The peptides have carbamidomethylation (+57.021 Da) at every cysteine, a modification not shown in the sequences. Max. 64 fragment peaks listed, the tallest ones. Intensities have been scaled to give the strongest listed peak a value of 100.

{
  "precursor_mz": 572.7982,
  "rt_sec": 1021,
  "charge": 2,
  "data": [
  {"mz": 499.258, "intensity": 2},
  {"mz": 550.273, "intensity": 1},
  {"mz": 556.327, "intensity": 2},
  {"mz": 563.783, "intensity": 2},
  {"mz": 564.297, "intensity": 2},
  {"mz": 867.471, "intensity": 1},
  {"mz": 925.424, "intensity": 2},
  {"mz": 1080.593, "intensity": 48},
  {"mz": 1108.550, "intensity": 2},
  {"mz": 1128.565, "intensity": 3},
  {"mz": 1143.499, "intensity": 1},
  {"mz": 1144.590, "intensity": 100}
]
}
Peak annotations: 556.327 y5, 867.471 y8-CH4SO, 563.783 precursor-H2O²⁺, 1144.590 precursor
Hits:
* GRDLM(+15.99)QGVPR | 60%

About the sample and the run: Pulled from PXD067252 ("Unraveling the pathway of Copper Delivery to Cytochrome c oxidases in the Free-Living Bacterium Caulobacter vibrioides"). The analysed material came from Caulobacter vibrioides NA1000. Experimental condition: strain: NA1000; material: whole cells. The peptides result from digestion with trypsin. Measurements were performed with timsTOF Pro as the instrument.